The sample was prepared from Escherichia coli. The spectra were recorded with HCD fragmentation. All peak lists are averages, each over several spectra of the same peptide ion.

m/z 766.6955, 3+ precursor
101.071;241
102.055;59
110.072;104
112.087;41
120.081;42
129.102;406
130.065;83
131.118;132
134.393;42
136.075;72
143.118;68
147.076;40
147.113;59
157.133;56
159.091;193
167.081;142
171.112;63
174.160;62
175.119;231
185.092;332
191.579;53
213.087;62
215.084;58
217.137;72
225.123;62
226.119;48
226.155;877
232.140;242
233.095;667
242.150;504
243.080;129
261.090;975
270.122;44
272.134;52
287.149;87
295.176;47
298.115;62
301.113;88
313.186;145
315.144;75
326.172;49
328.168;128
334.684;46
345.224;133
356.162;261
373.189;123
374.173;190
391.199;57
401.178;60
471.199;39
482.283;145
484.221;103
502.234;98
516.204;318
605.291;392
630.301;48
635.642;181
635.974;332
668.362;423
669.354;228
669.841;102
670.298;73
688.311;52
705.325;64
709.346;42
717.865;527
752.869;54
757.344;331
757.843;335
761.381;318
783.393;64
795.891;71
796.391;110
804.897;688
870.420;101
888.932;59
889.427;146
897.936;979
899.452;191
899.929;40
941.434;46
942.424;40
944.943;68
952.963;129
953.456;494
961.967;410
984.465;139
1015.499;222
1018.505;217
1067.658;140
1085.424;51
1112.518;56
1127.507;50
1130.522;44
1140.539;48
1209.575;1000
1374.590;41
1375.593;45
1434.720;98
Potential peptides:
  EMIQWSSPKP(diox)QNGDWHIGR - confident
Theoretical neutral mass: 2297.0647 Da | Bonds covered: 10 of 18 | Order not fixed by the main ion series: E1-M2, S6-G13
Annotated peaks: imm Q at 101.071, a1 at 102.055, imm H at 110.072, imm R-NH3 at 112.087, imm W at 159.091, y1 at 175.119, y2 at 232.140, a2 at 233.095, b2-H2O at 243.080, b2 at 261.090, int SPK-H2O at 295.176, int SPK at 313.186, y5-NH3^2+ at 326.172, y5^2+ at 334.684, y3 at 345.224, b3-H2O at 356.162, int MIQ at 373.189, b3 at 374.173, y4 at 482.283, b4-H2O at 484.221, b4 at 502.234, y5 at 668.362, y5 isotope at 669.354, b5-H2O at 670.298, b5 at 688.311, y6 at 783.393